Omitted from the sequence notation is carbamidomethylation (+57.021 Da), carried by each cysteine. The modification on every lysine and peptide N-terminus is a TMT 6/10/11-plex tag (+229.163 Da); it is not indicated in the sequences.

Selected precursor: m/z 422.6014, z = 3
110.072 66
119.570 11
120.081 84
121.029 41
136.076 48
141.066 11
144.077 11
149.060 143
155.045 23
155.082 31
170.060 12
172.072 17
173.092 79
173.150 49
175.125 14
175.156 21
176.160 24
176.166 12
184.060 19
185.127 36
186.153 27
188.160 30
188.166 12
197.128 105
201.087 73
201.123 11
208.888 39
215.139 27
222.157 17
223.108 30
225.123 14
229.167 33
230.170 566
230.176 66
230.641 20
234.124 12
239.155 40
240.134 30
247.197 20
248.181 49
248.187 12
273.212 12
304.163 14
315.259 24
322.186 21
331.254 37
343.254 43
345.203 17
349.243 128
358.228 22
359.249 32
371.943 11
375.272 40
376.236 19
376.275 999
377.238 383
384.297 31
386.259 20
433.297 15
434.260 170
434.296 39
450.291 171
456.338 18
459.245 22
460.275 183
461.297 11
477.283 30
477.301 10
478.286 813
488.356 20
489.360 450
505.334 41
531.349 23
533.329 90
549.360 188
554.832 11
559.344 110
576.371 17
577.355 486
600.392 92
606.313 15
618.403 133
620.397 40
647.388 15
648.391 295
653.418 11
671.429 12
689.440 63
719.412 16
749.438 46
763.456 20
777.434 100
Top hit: FTVAELK, probability 99%
Modifications: only the fixed ones
Chemical formula: C54[13C]8H102N10[15N]2O15
Mass error: +2.1 ppm
Backbone bonds with an ion: 6 of 6
From protein: Splicing factor 3B subunit 2 (SF3B2, Q13435)
Position in protein: 460-466
Protein's organism: Homo sapiens
Observed mass: 1264.782 Da
Order taken from the database: none
Peak identities:
  120.081 imm(F)
  173.092 internal AE-CO
  201.087 internal AE
  201.123 internal TV
  230.170 tag ion
  349.243 a1+
  359.249 y1-NH3+
  376.275 y1+
  377.238 b1+
  450.291 a2+
  460.275 b2-H2O+
  478.286 b2+
  489.360 y2+
  549.360 a3+
  559.344 b3-H2O+
  577.355 b3+
  600.392 y3-H2O+
  618.403 y3+
  620.397 a4+
  648.391 b4+
  671.429 y4-H2O+
  689.440 y4+
  749.438 a5+
  777.434 b5+

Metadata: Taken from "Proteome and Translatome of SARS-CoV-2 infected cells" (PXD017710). The sample under study is from Homo sapiens. Sample details: run type: fraction series; material: cells; fraction: 6. Digestion of the proteins employed trypsin. Tandem mass spectra were obtained on Q Exactive HF by means of HCD fragmentation.